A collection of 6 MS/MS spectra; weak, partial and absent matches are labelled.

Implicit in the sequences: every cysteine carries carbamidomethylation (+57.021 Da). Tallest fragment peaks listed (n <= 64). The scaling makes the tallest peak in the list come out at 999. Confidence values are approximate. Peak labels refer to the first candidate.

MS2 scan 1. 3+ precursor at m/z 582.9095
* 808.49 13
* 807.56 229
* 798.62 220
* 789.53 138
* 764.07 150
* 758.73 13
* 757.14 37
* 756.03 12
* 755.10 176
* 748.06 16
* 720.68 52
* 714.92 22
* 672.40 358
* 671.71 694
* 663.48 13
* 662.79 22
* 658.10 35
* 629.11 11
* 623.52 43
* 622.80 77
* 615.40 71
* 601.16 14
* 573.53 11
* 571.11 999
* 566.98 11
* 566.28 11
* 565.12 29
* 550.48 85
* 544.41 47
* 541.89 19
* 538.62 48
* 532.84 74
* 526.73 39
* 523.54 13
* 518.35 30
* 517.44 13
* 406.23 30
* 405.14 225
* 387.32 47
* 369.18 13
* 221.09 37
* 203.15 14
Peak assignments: y2 +SD = 221.09, y4 +PS = 405.14, y5 +L = 518.35, b10 2+ = 615.40, b13 2+ +LPS = 764.07, b14 2+ +S = 807.56, b11-H3PO4 2+ = 622.80, b11-H2O 2+ = 662.79, b13-H3PO4 2+ = 714.92, b13-H2O 2+ = 755.10, b14-H2O 2+ = 798.62, b11 2+ or b12-H3PO4 2+ = 671.71, precursor-H3PO4 3+ = 550.48, y4 13C = 406.23
Ranked matches:
1. S[Phospho]FGTRS[Phospho]GTKFLPSSD - 60%
2. S[Phospho]FGT[Phospho]RSGTKFLPSSD - 15%
3. S[Phospho]FGTRSGT[Phospho]KFLPSSD - 10%
4. SFGT[Phospho]RS[Phospho]GTKFLPSSD - 10%

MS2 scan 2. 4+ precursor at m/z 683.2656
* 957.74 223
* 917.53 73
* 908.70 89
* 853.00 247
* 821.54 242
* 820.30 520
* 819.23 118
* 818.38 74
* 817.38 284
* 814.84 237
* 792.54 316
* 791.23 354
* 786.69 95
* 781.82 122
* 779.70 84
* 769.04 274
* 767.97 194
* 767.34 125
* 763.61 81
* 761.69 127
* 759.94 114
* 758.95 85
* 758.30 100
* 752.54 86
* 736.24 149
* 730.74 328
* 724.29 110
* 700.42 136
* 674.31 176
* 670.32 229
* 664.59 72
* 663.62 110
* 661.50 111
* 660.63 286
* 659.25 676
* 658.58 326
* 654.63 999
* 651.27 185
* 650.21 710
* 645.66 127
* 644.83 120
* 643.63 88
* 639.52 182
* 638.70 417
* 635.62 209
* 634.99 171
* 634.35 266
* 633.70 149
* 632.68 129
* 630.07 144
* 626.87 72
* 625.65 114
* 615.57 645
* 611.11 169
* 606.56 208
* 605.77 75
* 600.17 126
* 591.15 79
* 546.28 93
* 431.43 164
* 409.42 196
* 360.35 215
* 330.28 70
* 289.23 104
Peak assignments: y3 +GGR = 289.23, y4 +A = 360.35, y5 +A = 431.43, y6 +D = 546.28, y9 +PSS = 817.38, y13 2+ = 660.63, y21 3+ = 730.74, b22 3+ = 791.23, y15-H3PO4 2+ = 752.54, b8-H3PO4 2+ = 330.28, b17 3+ or b18-H3PO4 3+ = 638.70, y23 3+ or y15-H2O 2+ = 792.54, b25-H3PO4 3+ or y24-H2O 3+ = 820.30, y9 13C = 818.38
Ranked matches:
1. S[Phospho]STADTGGRESS[Phospho]DHHLDPSSDAAGGR - 15%
2. S[Phospho]STADTGGRES[Phospho]SDHHLDPSSDAAGGR - 15%
3. S[Phospho]S[Phospho]TADTGGRESSDHHLDPSSDAAGGR - 10%
4. SS[Phospho]TADTGGRESS[Phospho]DHHLDPSSDAAGGR - 10%

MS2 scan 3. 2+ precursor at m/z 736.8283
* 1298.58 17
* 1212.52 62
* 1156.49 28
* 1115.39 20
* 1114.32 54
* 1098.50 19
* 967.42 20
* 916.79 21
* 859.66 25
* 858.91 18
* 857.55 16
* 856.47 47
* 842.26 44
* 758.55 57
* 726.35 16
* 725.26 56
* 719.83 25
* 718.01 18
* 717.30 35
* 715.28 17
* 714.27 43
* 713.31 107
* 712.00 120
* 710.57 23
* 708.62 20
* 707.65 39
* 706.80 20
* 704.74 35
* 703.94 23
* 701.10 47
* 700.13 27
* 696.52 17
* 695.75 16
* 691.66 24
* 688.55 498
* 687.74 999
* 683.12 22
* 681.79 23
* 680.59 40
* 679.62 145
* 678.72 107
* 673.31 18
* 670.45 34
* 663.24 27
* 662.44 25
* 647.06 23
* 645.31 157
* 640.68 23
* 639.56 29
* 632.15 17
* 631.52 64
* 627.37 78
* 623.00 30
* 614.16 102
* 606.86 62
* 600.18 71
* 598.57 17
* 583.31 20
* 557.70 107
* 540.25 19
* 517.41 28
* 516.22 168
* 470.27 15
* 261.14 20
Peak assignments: y3 +T[Phospho]NR = 470.27, y5 +GS = 614.16, y7 +IE = 856.47, y11 = 1212.52, y11 2+ = 606.86, b2 +IF = 261.14, b8 = 859.66, b12 = 1298.58, y5-H3PO4 = 516.22, y6-H3PO4 = 645.31, y6-H2O = 725.26, y7-H3PO4 = 758.55, y12-H3PO4 2+ = 631.52, b6-NH3 = 600.18, b7-NH3 = 713.31, y11-H3PO4 2+ or y4 = 557.70, precursor-H3PO4 2+ = 687.74, y5-H3PO4 13C = 517.41, b7-NH3 13C = 714.27, y7 13C = 857.55
Ranked matches:
1. IFGGNQIEGST[Phospho]NR - 60%
2. IFGGNQIEGS[Phospho]TNR - 40%

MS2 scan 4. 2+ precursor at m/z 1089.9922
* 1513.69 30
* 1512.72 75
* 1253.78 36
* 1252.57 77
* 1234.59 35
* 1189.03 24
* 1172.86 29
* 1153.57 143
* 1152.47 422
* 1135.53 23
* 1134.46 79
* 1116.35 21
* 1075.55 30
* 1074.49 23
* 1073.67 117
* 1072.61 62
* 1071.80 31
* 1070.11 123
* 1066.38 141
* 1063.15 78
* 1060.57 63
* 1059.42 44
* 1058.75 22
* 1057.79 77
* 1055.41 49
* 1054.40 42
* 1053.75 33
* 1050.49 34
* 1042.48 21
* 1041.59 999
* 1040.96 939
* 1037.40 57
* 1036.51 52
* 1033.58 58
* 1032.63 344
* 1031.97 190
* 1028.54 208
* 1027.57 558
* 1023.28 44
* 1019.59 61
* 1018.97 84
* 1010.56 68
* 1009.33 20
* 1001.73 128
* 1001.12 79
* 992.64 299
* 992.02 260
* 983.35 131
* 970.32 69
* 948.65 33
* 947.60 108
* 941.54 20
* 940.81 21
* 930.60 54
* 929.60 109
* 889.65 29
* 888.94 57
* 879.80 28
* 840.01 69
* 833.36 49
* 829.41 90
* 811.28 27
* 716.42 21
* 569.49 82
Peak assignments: y5 = 569.49, y7 +PS[Phospho] = 833.36, y9 +PP = 1027.57, y11 +PK = 1252.57, b10 = 1152.47, y9-H3PO4 = 929.60, y9-NH3 = 1010.56, y10-H3PO4 = 1057.79, y11-H2O = 1234.59, b8-H3PO4 = 829.41, b10-H3PO4 = 1054.40, b10-H2O = 1134.46, b14-H3PO4 = 1512.72, precursor-H3PO4 2+ = 1040.96, y9 13C = 1028.54, y10-H3PO4 13C = 1058.75, b10 13C = 1153.57, b14-H3PO4 13C = 1513.69
Ranked matches:
1. [Acetyl]-ASSDKQTS[Phospho]PKPPPS[Phospho]PSPLR - 90%
2. [Acetyl]-ASSDKQTS[Phospho]PKPPPSPS[Phospho]PLR - 5%

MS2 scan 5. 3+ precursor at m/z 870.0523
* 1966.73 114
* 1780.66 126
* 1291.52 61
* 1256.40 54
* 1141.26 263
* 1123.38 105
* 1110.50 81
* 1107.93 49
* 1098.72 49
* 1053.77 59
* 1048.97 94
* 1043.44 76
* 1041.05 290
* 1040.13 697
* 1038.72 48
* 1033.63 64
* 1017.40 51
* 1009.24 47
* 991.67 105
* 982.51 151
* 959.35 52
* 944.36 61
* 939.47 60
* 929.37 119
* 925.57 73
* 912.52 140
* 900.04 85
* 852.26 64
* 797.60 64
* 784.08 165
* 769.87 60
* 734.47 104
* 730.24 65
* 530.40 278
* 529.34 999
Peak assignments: y4 = 529.34, y10 = 1110.50, y13 2+ +DEL = 734.47, y14 2+ +V = 784.08, b8 = 929.37, b10 +LV = 1141.26, b11 +D = 1256.40, b16 2+ = 900.04, b18 +PA = 1966.73, b9-H3PO4 = 944.36, b10-H3PO4 = 1043.44, b10-H2O = 1123.38, b16-H2O = 1780.66, b17-H2O 2+ = 939.47, b19-H3PO4 2+ = 991.67, b20-H3PO4 2+ or b19 2+ = 1040.13, y4 13C = 530.40
Ranked matches:
1. TDDS[Phospho]DDSLLVDELDQGPAIPWAR - 45%
2. TDDSDDS[Phospho]LLVDELDQGPAIPWAR - 30%
3. T[Phospho]DDSDDSLLVDELDQGPAIPWAR - 10%

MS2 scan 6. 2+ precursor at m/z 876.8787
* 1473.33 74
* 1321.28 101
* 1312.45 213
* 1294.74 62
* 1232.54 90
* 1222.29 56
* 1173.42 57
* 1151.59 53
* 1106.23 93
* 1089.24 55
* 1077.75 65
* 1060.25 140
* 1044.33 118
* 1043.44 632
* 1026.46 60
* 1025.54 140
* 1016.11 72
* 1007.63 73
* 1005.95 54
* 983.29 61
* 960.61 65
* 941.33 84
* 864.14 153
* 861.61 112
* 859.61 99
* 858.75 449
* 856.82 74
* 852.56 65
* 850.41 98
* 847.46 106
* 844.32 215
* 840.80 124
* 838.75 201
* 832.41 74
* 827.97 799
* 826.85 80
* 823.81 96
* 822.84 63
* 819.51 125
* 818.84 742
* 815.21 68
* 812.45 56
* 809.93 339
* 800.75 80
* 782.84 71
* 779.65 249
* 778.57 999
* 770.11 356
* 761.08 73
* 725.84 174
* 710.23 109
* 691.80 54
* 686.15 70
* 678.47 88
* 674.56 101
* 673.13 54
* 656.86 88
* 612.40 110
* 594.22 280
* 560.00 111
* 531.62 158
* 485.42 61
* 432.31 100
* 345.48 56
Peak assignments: y4 = 432.31, y6 +FV = 678.47, y9 +S[Phospho]PT = 1043.44, y12 +PTA = 1312.45, y12 2+ = 656.86, b7 = 710.23, b11 = 1222.29, b12 +V = 1321.28, y12-H2O = 1294.74, y15-H3PO4 2+ = 778.57, b7-H3PO4 = 612.40, precursor-H3PO4 2+ = 827.97, y9 13C = 1044.33
Ranked matches:
1. VSSS[Phospho]PTAS[Phospho]PTFVSTPK - 30%
2. VS[Phospho]SSPTAS[Phospho]PTFVSTPK - 25%
3. VSSS[Phospho]PTASPT[Phospho]FVSTPK - 10%
4. VS[Phospho]SSPTASPT[Phospho]FVSTPK - 10%

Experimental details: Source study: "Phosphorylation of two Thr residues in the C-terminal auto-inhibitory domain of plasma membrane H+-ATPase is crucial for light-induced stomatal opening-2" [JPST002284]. Sample source (organism): Arabidopsis thaliana. The proteins had been digested by trypsin. The mass spectrometer was LTQ Orbitrap. Expect fragment mass errors of up to 0.5 m/z.